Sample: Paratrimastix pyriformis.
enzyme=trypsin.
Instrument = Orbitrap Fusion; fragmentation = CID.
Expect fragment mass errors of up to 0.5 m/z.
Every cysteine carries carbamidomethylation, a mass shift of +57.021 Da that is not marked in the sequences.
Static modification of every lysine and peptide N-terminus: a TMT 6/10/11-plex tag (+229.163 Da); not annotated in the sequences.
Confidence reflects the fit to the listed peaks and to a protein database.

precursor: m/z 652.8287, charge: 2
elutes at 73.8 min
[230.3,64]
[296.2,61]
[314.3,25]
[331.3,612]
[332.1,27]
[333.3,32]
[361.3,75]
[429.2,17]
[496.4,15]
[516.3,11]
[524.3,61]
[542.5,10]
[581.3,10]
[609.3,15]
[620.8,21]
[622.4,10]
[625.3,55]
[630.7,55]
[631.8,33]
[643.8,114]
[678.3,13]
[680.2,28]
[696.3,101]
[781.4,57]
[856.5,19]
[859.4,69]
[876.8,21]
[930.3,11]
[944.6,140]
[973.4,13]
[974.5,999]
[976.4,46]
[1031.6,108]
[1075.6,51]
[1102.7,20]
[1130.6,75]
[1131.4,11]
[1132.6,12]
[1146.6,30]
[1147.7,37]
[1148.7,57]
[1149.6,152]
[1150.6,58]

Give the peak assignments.
331.3 is y3 +GVR, 680.2 is y6 +AYD, 781.4 is y7 +T, 944.6 is y8 +Y, 361.3 is b1 +M, 524.3 is b2 +Y, 625.3 is b3 +T, 696.3 is b4 +A, 859.4 is b5 +Y, 974.5 is b6 +D, 1031.6 is b7 +G, 1130.6 is b8 +V, 314.3 is y3-NH3, 296.2 is y5-H2O++, 333.3 is a1, 643.8 is prec-H2O++

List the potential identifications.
{"MYTAYDGVR": "99%"}

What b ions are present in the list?
b1, b2, b3, b4, b5, b6, b7 and b8.

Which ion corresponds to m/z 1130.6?
The ion observed at m/z 1130.6 is b8. It represents the first 8 residues (MYTAYDGV), charge 1+.